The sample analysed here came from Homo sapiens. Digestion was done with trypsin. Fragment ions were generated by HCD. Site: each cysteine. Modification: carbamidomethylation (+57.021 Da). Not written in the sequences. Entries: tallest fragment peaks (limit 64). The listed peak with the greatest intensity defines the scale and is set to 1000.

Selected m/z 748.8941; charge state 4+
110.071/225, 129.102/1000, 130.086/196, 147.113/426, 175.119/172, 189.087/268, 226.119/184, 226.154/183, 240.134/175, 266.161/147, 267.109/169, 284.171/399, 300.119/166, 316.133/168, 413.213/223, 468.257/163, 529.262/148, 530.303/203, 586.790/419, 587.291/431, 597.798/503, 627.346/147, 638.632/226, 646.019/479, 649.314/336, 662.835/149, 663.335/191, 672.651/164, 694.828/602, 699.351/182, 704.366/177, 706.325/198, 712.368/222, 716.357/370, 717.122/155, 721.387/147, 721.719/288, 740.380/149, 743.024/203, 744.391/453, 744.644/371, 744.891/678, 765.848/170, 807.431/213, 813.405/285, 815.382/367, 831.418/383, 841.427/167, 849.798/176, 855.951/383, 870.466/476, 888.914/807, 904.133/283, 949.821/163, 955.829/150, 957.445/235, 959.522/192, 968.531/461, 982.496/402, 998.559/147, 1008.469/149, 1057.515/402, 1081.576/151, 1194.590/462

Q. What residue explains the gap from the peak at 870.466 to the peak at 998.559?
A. The gap is 128.093, which matches lysine (K), residue mass 128.095.

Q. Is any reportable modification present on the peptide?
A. None to report.

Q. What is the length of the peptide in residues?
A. Number of residues: 25.

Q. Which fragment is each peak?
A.
m/z 110.07: imm. H
m/z 129.10: y(1)-H2O
m/z 130.09: y(1)-NH3
m/z 147.11: y(1)
m/z 189.09: b(2)
m/z 266.16: y(2)-H2O
m/z 284.17: y(2)
m/z 300.12: b(3)-H2O
m/z 413.21: y(3)
m/z 529.26: b(9)++
m/z 627.35: y(5)
m/z 646.02: y(16)+++
m/z 699.35: b(12)++
m/z 721.39: y(18)+++
m/z 721.72: y(18)+++ isotope
m/z 744.39: prec-H2O++++
m/z 744.64: prec-NH3++++
m/z 744.89: prec-NH3++++ isotope
m/z 813.41: b(14)++
m/z 831.42: b(7)
m/z 849.80: y(21)+++
m/z 855.95: y(14)++
m/z 870.47: y(7)
m/z 959.52: y(16)-H2O++
m/z 968.53: y(16)++
m/z 998.56: y(8)
m/z 1057.52: b(9)
m/z 1081.58: y(18)++

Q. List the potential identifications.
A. TSEQKKEPEPKDEVLQQKDKTLEHK
Certainty: firm, 99%

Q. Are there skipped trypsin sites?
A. n = 5; after K5, K6, K11, K18 and K20.

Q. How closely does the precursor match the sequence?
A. We calculate m/z 748.8951, so the error is -1.3 ppm.

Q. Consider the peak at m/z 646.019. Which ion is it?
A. The ion y(16)+++ gives the peak at m/z 646.019; it corresponds to the last 16 residues (PKDEVLQQKDKTLEHK), charge 3+.

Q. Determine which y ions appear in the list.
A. y1, y2, y3, y5, y7, y8, y14, y16, y18 and y21.